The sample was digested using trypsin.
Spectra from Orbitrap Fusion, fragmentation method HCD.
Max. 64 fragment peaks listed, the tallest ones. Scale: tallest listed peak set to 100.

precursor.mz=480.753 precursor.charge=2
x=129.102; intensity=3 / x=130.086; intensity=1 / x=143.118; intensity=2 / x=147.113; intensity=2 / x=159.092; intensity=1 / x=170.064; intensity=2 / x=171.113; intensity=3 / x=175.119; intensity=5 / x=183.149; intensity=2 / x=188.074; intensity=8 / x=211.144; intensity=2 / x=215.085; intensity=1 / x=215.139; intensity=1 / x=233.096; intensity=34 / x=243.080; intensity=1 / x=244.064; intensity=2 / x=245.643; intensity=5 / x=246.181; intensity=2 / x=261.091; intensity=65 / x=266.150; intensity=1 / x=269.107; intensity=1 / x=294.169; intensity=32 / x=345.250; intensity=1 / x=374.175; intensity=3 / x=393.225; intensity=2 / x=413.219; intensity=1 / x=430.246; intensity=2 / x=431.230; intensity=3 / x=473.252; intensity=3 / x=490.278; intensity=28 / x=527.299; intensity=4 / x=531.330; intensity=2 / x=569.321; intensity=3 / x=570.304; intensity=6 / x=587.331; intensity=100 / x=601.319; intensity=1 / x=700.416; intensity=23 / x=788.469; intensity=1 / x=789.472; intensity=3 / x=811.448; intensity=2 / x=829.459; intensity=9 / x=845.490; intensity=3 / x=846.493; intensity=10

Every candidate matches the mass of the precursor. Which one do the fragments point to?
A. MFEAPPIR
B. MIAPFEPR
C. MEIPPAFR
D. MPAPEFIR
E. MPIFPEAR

The peptide is MEIPPAFR (C). b and y ions that find a matching peak: 2 for A, 3 for B, 10 for C, 2 for D and 2 for E.

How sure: 0.99
Fragment ions: 175.119 (y1) | 183.149 (internal-IP-CO) | 211.144 (internal-IP) | 233.096 (a2) | 243.080 (b2-H2O) | 245.643 (y4 2+) | 261.091 (b2) | 266.150 (internal-PPA) | 294.169 (y5 2+) | 374.175 (b3) | 393.225 (y3) | 413.219 (internal-PPAF) | 473.252 (y4-NH3) | 490.278 (y4) | 570.304 (y5-NH3) | 587.331 (y5) | 700.416 (y6) | 811.448 (y7-H2O) | 829.459 (y7)